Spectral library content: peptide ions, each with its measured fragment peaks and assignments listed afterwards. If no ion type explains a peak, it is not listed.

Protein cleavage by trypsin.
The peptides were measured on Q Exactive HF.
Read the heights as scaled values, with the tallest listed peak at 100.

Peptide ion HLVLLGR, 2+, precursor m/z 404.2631
[158.092:9] <y1-NH3>
[175.119:18] <y1>
[185.164:9] <internal LV-CO>
[199.180:3] <internal LL-CO>
[213.159:19] <internal LV>
[215.113:7] <y2-NH3>
[223.155:74] <a2>
[227.174:1] <internal LL>
[232.141:6] <y2>
[251.150:50] <b2>
[326.243:10] <internal LVL>
[328.196:12] <y3-NH3>
[332.206:15] <b3-H2O>
[345.223:10] <y3>
[350.217:6] <b3>
[458.307:28] <y4>
[463.302:2] <b4>
[540.350:2] <y5-NH3>
[557.376:100] <y5>
[670.459:63] <y6>
Reliability: 99%